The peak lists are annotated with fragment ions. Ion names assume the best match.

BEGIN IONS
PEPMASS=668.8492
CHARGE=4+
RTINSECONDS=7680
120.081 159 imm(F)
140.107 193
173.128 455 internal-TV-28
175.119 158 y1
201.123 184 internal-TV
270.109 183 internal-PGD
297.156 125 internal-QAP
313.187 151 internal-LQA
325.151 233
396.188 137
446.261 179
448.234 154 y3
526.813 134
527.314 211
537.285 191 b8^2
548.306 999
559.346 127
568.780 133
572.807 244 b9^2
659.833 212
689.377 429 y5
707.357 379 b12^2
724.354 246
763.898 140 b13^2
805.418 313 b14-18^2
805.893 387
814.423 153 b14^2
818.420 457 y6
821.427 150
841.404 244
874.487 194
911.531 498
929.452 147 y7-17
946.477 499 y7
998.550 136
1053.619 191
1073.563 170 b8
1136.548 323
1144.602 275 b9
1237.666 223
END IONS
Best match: FFRPHFLQAPGDLTVQEGK[+56.0262]LC[+57.0215]R (prob. 0.90)
Modifications: propionylation on K19 and carbamidomethylation on C21
Formula: C122H186N34O32S
Share of listed intensity explained: 49%
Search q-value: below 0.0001
From protein: Palladin (PALLD, Q8WX93)
Residues: 1132-1153
Taxon: Homo sapiens
Precursor neutral mass: 2671.368 Da
Order not fixed by the main ion series: F1-Q8, P10-D12, G18-K19, L20-C21

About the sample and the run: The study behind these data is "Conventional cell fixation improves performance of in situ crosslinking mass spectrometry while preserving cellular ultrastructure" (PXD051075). The study's record names Escherichia coli and Homo sapiens. Recorded for this sample: strain: A549; material: cells; treatment: 4% formaldehyde fixation; dose: 1 mM labeling reagent; time: 30 min labeling; medium: Ham's F-12K with 10% FBS. Proteins were cut into peptides with trypsin. Precursors were fragmented using HCD; instrument: Orbitrap Eclipse.